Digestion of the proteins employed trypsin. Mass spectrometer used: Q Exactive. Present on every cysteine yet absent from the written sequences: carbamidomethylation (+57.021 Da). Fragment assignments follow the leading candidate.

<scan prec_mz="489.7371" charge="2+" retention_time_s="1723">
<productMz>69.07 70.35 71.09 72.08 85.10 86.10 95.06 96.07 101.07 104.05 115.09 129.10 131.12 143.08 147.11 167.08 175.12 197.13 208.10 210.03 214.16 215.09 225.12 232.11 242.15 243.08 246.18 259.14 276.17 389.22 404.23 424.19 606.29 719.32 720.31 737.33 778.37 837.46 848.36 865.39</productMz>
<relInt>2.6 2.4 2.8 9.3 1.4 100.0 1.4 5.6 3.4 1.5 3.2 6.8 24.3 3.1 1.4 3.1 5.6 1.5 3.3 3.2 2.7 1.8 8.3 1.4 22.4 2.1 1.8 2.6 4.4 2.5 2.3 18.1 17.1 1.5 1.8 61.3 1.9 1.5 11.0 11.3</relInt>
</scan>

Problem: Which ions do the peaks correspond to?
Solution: {"175.12": "y1 +R", "276.17": "y2 +T", "404.23": "y3 +Q", "606.29": "y5 +DS", "737.33": "y6 +M", "865.39": "y7 +Q", "242.15": "b2 +IQ", "259.14": "y2-NH3", "719.32": "y6-H2O", "848.36": "y7-NH3", "424.19": "y7-H2O²⁺", "225.12": "b2-NH3", "214.16": "a2", "86.10": "imm L/I", "101.07": "imm Q", "104.05": "imm M"}

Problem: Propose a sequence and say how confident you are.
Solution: IQMDSQTR
Estimated confidence: almost certain, 99%

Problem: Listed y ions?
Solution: y1, y2, y3, y5, y6 and y7.